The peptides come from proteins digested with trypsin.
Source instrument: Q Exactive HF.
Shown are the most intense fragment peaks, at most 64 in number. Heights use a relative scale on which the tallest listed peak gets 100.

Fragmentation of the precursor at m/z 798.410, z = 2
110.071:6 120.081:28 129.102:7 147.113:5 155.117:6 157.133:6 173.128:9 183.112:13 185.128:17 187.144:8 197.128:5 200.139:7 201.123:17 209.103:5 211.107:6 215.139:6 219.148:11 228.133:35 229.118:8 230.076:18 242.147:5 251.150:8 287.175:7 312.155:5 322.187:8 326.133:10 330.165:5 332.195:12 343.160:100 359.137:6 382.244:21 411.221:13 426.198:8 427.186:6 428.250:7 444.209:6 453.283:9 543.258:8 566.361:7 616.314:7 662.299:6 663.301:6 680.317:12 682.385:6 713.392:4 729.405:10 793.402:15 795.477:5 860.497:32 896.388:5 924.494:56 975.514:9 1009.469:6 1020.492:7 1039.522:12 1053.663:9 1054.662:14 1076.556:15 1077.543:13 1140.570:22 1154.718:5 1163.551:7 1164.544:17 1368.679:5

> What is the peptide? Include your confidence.
  INDLTDPNM[+15.9949]LAHLL	high, 99%

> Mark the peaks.
343.160,b3
924.494,y8
228.133,b2
860.497,y8-CH4SO
1140.570,y10
382.244,y3
1039.522,y9
680.317,internal-PNM[+15.9949]LAH
326.133,b3-NH3
453.283,y4
543.258,internal-PNM[+15.9949]LA
322.187,internal-LAH
200.139,a2
566.361,y5
211.107,b2-NH3
110.071,Imm-H
359.137,internal-PNM[+15.9949]
444.209,internal-NDLT
1368.679,y12
312.155,internal-DLT-H2O
330.165,internal-DLT

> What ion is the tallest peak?
m/z 343.160 represents b3, namely the first 3 residues (IND), charge 1+.

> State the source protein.
Glyceraldehyde-3-phosphate dehydrogenase (gapC, Q8DVV3), residues 32 to 45.

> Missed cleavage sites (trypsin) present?
Missed cleavages: none.